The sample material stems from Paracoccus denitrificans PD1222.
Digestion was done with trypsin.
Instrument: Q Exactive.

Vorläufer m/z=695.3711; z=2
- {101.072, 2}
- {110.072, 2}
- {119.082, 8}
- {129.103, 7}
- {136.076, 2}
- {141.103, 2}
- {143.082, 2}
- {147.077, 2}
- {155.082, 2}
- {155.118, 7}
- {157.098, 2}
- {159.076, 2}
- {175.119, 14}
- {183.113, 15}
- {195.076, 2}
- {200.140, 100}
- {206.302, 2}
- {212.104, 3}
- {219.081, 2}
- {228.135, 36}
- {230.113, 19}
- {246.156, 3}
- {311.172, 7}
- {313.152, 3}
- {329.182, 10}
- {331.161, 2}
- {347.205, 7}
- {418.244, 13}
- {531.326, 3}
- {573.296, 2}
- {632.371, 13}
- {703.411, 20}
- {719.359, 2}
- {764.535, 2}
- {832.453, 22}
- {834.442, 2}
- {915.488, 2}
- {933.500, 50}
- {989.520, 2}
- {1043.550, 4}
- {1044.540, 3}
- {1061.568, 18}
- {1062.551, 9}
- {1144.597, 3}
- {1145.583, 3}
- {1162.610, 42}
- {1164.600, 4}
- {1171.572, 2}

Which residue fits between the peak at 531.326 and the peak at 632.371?
The distance between the peaks is 101.045, which fits the residue mass of threonine (T), 101.048.

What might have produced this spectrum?
NITQTEATLATAR, probability 99%

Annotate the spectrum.
175.119: y1+ +R
246.156: y2+ +A
347.205: y3+ +T
418.244: y4+ +A
531.326: y5+ +L
632.371: y6+ +T
703.411: y7+ +A
832.453: y8+ +E
933.500: y9+ +T
1061.568: y10+ +Q
1162.610: y11+ +T
228.135: b2+ +NI
329.182: b3+ +T
1043.550: b10+
1144.597: b11+ +T
915.488: y9-H2O+
1044.540: y10-NH3+
1145.583: y11-NH3+
573.296: y11-NH3++
311.172: b3-H2O+
200.140: a2+
212.104: int(TQ-H2O)
230.113: int(TQ)
313.152: int(TQT-H2O)
331.161: int(TQT)
101.072: Q immonium

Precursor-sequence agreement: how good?
With a calculated m/z of 695.3703, the error comes to +1.2 ppm.

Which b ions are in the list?
b2, b3, b10 and b11.

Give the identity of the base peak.
m/z 200.140 is due to a2+, that is, the first 2 residues (NI), charge 1+, minus CO.

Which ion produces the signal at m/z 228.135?
The peak at m/z 228.135 belongs to b2+, i.e. the first 2 residues (NI), charge 1+.